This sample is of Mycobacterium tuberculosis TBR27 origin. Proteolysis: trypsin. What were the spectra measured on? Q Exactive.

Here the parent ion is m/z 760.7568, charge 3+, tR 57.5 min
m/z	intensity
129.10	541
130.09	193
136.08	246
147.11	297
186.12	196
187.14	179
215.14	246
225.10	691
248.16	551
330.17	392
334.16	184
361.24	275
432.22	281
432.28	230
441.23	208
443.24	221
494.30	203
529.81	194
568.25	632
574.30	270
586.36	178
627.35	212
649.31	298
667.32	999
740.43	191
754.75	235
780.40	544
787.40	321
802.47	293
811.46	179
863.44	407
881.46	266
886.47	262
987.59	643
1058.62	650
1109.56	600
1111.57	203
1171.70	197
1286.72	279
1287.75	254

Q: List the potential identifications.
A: {"HSGTNAVLTLDIAGKEQLALTK": "99%"}

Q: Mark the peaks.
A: 667.32 b7, 225.10 b2, 1058.62 y10, 987.59 y9, 568.25 b6, 1109.56 b11, 248.16 y2, 780.40 b8, 129.10 y1-18, 863.44 b9-18, 330.17 internal TLD, 649.31 b7-18, 147.11 y1, 802.47 y7, 432.22 b9-18(2+), 1286.72 y12, 361.24 y3, 881.46 b9, 215.14 internal LT, 754.75 precursor-18(3+), 432.28 y4, 443.24 internal LTLD, 441.23 b9(2+), 494.30 y9(2+), 1171.70 y11, 186.12 internal GK, 529.81 y10(2+), 130.09 y1-17, 334.16 b7(2+), 187.14 internal LT-28, 586.36 y11(2+)

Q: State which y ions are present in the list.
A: y1, y2, y3, y4, y7, y9, y10, y11 and y12.

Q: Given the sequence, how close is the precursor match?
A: The m/z should be 760.7568 in theory, so the error is 0.0 ppm.

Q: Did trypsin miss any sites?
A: 1; cleavage was missed after K15.